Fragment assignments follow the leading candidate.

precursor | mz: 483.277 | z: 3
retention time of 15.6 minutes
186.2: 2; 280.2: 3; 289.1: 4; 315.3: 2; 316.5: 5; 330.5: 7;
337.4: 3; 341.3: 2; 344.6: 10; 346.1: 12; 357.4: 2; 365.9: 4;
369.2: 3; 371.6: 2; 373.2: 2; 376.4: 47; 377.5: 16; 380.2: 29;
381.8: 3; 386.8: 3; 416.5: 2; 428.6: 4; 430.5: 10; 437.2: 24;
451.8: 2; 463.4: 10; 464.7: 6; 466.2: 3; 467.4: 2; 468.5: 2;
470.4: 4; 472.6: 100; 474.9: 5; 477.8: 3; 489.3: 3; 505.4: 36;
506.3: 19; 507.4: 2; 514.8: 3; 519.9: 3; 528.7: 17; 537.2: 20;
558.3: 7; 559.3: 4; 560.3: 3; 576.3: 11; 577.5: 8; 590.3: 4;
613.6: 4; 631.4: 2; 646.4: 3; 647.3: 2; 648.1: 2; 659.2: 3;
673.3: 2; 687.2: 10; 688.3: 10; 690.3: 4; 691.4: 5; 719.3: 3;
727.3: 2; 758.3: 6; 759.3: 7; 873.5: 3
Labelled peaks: 344.6 [b4++] | 346.1 [y4++] | 376.4 [y1] | 377.5 [y1 13C] | 380.2 [b5++] | 430.5 [b2] | 463.4 [b7-H2O++] | 472.6 [b7++] | 505.4 [y2] | 537.2 [b8++] | 576.3 [y3] | 687.2 [b4] | 690.3 [y4] | 758.3 [b5]
Interpretation: [TMT6plex]-SLQEANAEK[TMT6plex] 99%
From protein: Desmoglein-2 (DSG2, Q14126)
Protein positions: 893-901
Species: Homo sapiens
Precursor neutral mass: 1446.809 Da

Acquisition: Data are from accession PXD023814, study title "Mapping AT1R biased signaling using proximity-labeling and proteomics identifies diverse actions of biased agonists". The sample originates from Homo sapiens. Doxycycline-induced AT1R-APEX cells, biotin-phenol/H2O2 labeling, TCA precipitation, streptavidin enrichment, LysC/trypsin on-bead digestion, SL-TMT labeling and pooling, Sep-Pak C18; Orbitrap Fusion / Fusion Lumos LC-MS/MS. Digestion enzyme: trypsin. Acquired with CID fragmentation. Fragment tolerance: 0.5 m/z.